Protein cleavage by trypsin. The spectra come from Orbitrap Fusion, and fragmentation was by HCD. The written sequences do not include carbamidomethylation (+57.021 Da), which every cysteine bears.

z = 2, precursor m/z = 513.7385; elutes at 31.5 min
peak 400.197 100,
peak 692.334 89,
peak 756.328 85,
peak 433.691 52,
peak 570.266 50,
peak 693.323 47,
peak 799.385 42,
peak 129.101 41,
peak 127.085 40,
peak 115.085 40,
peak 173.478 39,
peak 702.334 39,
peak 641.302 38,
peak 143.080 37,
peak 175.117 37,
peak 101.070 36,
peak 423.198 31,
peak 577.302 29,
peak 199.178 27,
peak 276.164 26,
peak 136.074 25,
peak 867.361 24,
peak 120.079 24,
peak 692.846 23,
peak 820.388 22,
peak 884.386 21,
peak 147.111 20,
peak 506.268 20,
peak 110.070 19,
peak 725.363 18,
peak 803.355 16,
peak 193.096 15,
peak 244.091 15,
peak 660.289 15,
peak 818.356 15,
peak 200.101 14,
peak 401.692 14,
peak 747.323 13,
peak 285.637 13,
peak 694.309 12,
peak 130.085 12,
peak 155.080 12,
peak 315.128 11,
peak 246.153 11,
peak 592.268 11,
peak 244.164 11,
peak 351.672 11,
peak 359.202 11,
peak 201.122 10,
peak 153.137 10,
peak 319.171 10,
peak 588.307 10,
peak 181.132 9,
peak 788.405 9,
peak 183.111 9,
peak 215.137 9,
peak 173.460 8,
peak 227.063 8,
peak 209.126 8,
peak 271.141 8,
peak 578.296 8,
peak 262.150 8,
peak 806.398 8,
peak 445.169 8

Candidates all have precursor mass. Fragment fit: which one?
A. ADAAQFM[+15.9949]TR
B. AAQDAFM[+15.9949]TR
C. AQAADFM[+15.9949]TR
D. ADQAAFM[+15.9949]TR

AAQDAFM[+15.9949]TR, option B. The number of matched b and y ions is 5 for A, 10 for B, 8 for C and 7 for D.

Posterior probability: 0.99
Assigned peaks: 101.070: imm. Q; 115.085: a2; 120.079: imm. F; 143.080: b2; 175.117: y1; 271.141: b3; 276.164: y2; 285.637: y4^2; 315.128: int. AQD; 359.202: y3-CH4SO; 423.198: y3; 433.691: y7-H2O^2; 506.268: y4-CH4SO; 570.266: y4; 577.302: y5-CH4SO; 641.302: y5; 692.334: y6-CH4SO; 756.328: y6; 820.388: y7-CH4SO; 867.361: y7-NH3; 884.386: y7